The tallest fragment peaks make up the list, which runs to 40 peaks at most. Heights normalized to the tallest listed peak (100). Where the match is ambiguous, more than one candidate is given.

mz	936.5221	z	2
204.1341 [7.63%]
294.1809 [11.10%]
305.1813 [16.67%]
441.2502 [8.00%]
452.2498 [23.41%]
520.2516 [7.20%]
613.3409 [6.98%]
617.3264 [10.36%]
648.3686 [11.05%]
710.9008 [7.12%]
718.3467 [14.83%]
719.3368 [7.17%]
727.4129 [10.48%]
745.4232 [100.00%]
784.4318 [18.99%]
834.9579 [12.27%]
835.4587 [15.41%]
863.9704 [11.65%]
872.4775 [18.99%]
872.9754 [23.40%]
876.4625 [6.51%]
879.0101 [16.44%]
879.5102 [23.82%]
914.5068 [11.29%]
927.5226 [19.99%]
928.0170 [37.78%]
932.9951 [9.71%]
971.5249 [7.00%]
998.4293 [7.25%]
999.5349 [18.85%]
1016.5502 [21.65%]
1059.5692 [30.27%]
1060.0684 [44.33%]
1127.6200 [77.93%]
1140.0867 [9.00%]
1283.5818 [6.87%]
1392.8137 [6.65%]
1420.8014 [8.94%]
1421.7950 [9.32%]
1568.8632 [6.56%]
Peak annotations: y2 (204.1341), internal PPV (294.1809), y3 (305.1813), internal PPVF (441.2502), y4 (452.2498), b4 (520.2516), y6 (648.3686), b13(2+) (710.9008), b6 (718.3467), y7-H2O (727.4129), y7 (745.4232), b14(2+) (784.4318), b15(2+) (834.9579), b15(2+) M+1 (835.4587), y16(2+) (879.0101), y16(2+) M+1 (879.5102), precursor-H2O(2+) (927.5226), precursor-NH3(2+) (928.0170), b10 (1127.6200), b13 (1420.8014), b13 M+1 (1421.7950)
Best candidate: DRTFPTPIAKPPVFTGK (99%)
PTMs: none | Chemical formula: C88H138N22O23 | Monoisotopic mass: 1871.0305 Da | Mass error: -0.5 ppm | Order not fixed by the main ion series: R2-F4, P5-T6, P7-K10, P12-V13, G16-K17

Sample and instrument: The sample was sourced from Mus musculus. Sample conditions: strain: B16F10; material: cells; genotype: stable expression of TurboID-MFN2; extract: streptavidin pull-down of biotinylated proteins. For digestion, trypsin was used. MS2 spectra: HCD, acquired on Q Exactive.